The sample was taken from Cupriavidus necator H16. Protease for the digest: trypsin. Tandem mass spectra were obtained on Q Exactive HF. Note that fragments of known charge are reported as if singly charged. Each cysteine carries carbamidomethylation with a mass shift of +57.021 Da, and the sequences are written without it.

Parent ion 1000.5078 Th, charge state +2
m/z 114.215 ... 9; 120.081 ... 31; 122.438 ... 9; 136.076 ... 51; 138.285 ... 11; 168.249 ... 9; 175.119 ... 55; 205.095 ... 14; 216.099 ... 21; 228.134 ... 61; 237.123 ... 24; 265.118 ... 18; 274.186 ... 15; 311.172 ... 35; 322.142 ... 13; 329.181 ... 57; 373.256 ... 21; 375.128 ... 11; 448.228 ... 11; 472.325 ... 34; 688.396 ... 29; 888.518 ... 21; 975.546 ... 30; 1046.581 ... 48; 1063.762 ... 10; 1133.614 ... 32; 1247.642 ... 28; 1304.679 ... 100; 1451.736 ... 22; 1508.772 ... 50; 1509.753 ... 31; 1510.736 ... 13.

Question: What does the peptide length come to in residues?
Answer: Residue count: 19.

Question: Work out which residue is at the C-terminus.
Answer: Residue: arginine (R).

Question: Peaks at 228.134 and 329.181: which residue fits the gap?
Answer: Observed 101.047, residue mass 101.048, matched to threonine (T).

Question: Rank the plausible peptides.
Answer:
- LNTYGFGNSASTVTDVVVR	0.99

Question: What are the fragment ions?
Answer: 120.081 [F immonium], 136.076 [Y immonium], 175.119 [y1], 205.095 [GF internal], 216.099 [NT internal], 228.134 [b2], 237.123 [TY-CO internal], 265.118 [TY internal], 274.186 [y2], 311.172 [b3-H2O], 329.181 [b3], 373.256 [y3], 472.325 [y4], 688.396 [y6], 888.518 [y8], 975.546 [y9], 1046.581 [y10], 1133.614 [y11], 1304.679 [y13], 1451.736 [y14], 1508.772 [y15]

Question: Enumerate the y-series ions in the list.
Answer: y1, y2, y3, y4, y6, y8, y9, y10, y11, y13, y14 and y15.

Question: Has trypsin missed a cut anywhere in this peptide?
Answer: There are none.